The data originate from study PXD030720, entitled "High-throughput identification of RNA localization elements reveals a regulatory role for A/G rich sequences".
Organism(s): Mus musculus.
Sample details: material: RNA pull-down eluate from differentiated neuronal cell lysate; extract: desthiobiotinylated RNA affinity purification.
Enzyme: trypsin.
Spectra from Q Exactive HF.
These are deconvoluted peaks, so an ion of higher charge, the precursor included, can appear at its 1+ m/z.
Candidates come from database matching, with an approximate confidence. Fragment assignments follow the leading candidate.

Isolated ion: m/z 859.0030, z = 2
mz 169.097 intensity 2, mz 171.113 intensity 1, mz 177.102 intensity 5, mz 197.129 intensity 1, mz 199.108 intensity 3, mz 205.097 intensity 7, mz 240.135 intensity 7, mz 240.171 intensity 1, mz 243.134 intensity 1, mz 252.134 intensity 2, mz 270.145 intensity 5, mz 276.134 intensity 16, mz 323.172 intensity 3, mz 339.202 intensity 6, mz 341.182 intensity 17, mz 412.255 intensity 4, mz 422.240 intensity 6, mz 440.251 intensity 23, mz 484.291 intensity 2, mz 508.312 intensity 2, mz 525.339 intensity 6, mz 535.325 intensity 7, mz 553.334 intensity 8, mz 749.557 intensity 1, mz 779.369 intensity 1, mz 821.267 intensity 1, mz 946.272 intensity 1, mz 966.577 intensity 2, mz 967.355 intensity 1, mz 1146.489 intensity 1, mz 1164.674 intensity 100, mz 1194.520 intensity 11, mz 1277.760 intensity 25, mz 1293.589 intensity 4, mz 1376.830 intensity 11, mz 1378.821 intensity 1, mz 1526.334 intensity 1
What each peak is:
y9: 966.577
y11 +PT: 1164.674
y12 +L: 1277.760
y13 +V: 1376.830
b2 +TP: 199.108
b3 +A: 270.145
b4 +A: 341.182
b5 +V: 440.251
b6 +L: 553.334
b3-H2O: 252.134
b4-H2O: 323.172
b5-H2O: 422.240
b6-H2O: 535.325
a2: 171.113
a5: 412.255
a6: 525.339
int PA: 169.097
int PV: 197.129
int PAA: 240.135
int QPI: 339.202
Possible sequences:
  TPAAVLPTPVAVSQPIR (90%)
Mods: none
Molecular formula: C78H133N21O22
Calculated mass: 1715.9934 Da
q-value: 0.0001
Source protein: Afadin (Afdn, Q9QZQ1)
Taxon: Mus musculus
Measured neutral mass: 1715.991 Da
Stretches of unproven order: T1-P2, P7-T8, P9-R17